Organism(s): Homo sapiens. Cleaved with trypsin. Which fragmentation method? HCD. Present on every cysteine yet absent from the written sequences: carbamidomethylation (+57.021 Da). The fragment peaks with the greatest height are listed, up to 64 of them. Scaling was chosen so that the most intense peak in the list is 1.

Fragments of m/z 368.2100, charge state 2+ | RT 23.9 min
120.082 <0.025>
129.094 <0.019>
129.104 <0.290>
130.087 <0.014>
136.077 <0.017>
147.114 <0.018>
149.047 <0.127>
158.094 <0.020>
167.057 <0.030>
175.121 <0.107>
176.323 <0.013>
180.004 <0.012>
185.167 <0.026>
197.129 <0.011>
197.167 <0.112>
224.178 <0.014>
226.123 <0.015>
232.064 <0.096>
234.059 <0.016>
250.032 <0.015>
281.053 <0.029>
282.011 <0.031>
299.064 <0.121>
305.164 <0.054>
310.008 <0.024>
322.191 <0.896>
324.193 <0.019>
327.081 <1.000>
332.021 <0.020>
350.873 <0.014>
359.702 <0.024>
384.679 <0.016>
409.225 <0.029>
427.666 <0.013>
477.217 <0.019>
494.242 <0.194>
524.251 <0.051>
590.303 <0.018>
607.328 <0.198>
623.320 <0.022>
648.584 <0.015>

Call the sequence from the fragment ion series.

For the precursor at m/z 368.2100 in charge state 2+, the neutral mass is 734.405 Da.

The y-ion series, read from the C-terminus, with a start of 19.018 (water plus a proton):
y1 175.121: +156.103 = R
y2 322.191: +147.070 = F
y4 494.242: +172.051 = a gap consistent with D + G
y5 607.328: +113.086 = L/I
What remains between the final y ion and the whole peptide (MH+)? 128.08 = K

Reading, N- to C-terminus: KL<gap 172.051>FR (unresolved stretches are given as masses). Mass does not tell L from I, so L stands for either.

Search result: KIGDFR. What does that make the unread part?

- GD: calculated 172.048, observed 172.051
Its calculated mass is 734.408 Da, and the precursor gives 734.405.

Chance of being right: 0.95
Explained peaks: 322.19: y2, 607.33: y5, 494.24: y4, 175.12: y1, 305.16: y2-NH3, 120.08: immonium F, 359.70: prec-NH3++, 158.09: y1-NH3, 477.22: y4-NH3, 590.30: y5-NH3, 224.18: b2-H2O